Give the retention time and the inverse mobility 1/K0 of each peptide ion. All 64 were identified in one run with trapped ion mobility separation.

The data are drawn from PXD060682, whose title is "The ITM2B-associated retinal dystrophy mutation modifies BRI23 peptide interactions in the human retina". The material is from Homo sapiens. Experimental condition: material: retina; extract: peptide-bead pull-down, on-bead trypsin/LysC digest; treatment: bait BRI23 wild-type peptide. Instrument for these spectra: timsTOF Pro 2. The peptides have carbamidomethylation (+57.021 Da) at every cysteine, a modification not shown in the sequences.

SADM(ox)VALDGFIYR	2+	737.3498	38.1	0.998
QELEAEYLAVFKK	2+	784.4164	33.8	1.073
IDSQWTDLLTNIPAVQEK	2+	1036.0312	42.0	1.228
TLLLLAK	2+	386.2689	29.7	0.754
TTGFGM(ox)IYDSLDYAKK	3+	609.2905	35.0	0.868
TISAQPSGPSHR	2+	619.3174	6.6	0.908
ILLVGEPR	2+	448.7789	23.4	0.834
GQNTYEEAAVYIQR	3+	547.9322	26.2	0.837
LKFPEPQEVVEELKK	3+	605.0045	34.2	0.925
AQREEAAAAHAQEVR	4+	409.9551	6.5	0.779
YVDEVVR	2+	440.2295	11.7	0.786
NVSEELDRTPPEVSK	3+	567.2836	16.3	0.803
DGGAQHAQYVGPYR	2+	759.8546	12.6	1.020
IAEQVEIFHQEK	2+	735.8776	20.7	1.052
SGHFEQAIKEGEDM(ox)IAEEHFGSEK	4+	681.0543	34.5	0.899
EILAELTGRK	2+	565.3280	23.3	0.913
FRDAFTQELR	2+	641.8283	21.2	0.961
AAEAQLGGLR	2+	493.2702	14.9	0.824
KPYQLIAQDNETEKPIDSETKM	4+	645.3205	20.5	0.930
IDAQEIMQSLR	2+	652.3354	37.7	0.930
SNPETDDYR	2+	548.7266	7.4	0.868
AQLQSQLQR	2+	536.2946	11.0	0.885
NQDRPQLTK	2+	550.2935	6.6	0.861
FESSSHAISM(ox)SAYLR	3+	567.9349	17.9	0.858
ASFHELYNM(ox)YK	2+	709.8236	26.3	1.010
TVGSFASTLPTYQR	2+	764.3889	27.8	1.032
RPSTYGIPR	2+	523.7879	11.7	0.859
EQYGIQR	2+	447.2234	9.8	0.790
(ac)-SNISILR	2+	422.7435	27.5	0.782
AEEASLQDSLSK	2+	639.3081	15.4	0.935
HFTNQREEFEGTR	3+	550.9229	9.2	0.845
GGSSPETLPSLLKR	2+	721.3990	26.2	1.032
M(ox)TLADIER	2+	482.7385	24.1	0.843
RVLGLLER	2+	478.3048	20.3	0.848
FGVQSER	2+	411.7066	10.1	0.755
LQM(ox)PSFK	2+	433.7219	26.0	0.759
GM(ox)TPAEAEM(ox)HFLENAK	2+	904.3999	33.7	1.160
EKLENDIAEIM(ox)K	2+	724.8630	30.7	1.004
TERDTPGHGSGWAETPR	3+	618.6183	10.1	0.855
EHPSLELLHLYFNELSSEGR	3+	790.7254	42.0	0.945
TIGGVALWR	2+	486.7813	30.7	0.826
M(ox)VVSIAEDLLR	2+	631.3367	39.2	0.946
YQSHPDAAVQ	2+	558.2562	7.7	0.851
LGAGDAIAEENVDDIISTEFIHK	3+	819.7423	41.2	1.035
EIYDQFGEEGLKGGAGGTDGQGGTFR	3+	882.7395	26.7	1.100
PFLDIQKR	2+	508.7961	19.0	0.875
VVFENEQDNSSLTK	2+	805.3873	16.8	1.053
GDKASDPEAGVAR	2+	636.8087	6.7	0.907
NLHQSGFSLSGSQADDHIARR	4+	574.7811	15.7	0.849
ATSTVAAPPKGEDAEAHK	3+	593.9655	7.1	0.890
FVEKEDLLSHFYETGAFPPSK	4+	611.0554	34.6	0.878
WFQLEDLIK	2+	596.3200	42.1	0.923
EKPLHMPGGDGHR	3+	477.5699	7.6	0.767
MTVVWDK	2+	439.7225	21.6	0.769
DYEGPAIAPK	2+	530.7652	15.5	0.860
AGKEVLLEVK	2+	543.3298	17.0	0.895
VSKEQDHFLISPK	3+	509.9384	15.8	0.848
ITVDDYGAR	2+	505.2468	14.3	0.847
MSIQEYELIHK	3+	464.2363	25.2	0.749
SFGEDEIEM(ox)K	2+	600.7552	20.8	0.908
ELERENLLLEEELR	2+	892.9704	31.6	1.149
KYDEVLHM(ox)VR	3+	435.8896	19.4	0.789
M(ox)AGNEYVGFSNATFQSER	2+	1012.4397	27.1	1.153
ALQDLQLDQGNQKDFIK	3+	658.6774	27.3	0.931